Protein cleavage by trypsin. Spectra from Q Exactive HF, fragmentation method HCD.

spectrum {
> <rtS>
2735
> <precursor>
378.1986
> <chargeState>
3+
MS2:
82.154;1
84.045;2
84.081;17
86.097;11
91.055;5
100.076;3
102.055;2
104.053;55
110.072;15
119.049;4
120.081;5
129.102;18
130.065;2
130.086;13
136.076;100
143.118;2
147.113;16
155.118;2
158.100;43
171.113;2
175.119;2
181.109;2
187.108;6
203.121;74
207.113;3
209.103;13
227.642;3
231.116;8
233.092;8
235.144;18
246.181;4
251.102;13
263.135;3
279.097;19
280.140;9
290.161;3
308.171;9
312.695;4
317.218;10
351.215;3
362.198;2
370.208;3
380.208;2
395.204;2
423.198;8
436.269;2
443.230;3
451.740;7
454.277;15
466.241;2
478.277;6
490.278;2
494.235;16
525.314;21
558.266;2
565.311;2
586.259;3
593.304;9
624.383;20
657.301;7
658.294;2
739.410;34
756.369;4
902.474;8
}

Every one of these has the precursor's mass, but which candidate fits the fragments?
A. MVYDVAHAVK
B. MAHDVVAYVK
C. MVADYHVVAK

Answer: A, MVYDVAHAVK. Matched b and y ions per candidate: 13 for A, 2 for B and 5 for C.

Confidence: 0.99
Matched peaks: y1 = 147.113, y2 = 246.181, y3 = 317.218, y4 = 454.277, y4++ = 227.642, y5 = 525.314, y6 = 624.383, y6++ = 312.695, y7 = 739.410, y7++ = 370.208, y8 = 902.474, y8++ = 451.740, b2 = 231.116, y1-H2O = 129.102, y1-NH3 = 130.086, y4-H2O = 436.269, y8-NH3++ = 443.230, a2 = 203.121, internal VA-CO = 143.118, internal VA = 171.113, internal AH-CO = 181.109, internal AH = 209.103, internal YD-CO = 251.102, internal YD = 279.097, internal AHA = 280.140, internal VAH = 308.171, internal DVAH = 423.198, K-NH3 immonium = 84.081, M immonium = 104.053, H immonium = 110.072, Y immonium = 136.076